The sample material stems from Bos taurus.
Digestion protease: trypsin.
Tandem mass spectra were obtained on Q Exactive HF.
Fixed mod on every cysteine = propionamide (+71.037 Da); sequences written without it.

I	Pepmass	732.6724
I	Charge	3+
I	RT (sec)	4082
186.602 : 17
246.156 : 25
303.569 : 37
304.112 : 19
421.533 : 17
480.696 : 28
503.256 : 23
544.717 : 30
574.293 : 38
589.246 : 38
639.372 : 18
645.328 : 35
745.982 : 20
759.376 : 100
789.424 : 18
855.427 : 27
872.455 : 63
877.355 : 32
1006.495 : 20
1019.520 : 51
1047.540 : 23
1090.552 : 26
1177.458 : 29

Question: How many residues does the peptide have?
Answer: Length: 19 residues.

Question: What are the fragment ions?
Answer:
mz,ion
246.156,y2
503.256,y4
574.293,y5
645.328,y6
759.376,y7
872.455,y8
1019.520,y9
1090.552,y10
877.355,b7
855.427,y8-NH3

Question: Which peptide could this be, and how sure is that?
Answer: M(+15.99)PPYDEQTQAFINAAQEAR
Confidence: 99%
Runners-up: -

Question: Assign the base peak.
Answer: Identity of m/z 759.376: y7 - the last 7 residues (NAAQEAR), charge 1+.

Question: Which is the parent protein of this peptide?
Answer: Glucosidase 2 subunit beta (PRKCSH, Q28034), residues 361 to 379.